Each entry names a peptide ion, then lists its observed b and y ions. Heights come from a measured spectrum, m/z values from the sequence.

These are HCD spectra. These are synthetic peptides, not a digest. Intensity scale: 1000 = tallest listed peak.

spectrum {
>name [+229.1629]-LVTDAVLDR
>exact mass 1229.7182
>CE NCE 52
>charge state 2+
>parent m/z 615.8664
	175.119;1000 = y1
	290.146;70 = y2
	343.254;370 = b1
	403.230;30 = y3
	442.323;110 = b2
	502.298;20 = y4
	543.370;40 = b3
	573.336;140 = y5
	658.397;420 = b4
	688.362;10 = y6
	729.434;80 = b5
}

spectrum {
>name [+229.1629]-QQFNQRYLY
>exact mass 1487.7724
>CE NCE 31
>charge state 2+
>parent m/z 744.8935
	358.229;600 = b1
	486.287;400 = b2
	516.283;1000 = b6^2
	597.815;600 = b7^2
	633.356;400 = b3
	654.357;1000 = b8^2
	747.399;400 = b4
	875.457;200 = b5
	1003.500;400 = y7
	1131.558;800 = y8
}

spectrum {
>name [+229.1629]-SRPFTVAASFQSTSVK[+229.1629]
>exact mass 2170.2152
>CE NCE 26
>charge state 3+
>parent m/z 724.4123
	376.276;500 = y1
	475.344;250 = y2
	494.793;83 = b7^2
	530.311;167 = b8^2
	562.376;417 = y3
	573.827;333 = b9^2
	647.361;417 = b10^2
	663.424;417 = y4
	711.391;1000 = b11^2
	750.456;667 = y5
	754.907;417 = b12^2
	805.430;333 = b13^2
	848.946;250 = b14^2
	878.514;333 = y6
	898.481;167 = b15^2
	1025.583;83 = y7
	1059.615;83 = b8
	1293.715;167 = b10
}

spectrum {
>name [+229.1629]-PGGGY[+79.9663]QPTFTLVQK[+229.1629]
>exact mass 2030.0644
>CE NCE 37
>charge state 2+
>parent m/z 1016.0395
	376.276;1000 = y1
	384.244;330 = b2
	441.266;240 = b3
	498.287;270 = b4
	504.334;900 = y2
	603.403;530 = y3
	716.487;280 = y4
	741.317;320 = b5
	817.534;250 = y5
	869.376;760 = b6
	964.603;180 = y6
	1065.651;40 = y7
	1067.476;90 = b8
	1162.703;470 = y8
	1214.544;70 = b9
	1290.762;50 = y9
	1315.592;50 = b10
	1428.676;60 = b11
	1527.745;120 = b12
	1655.803;70 = b13
}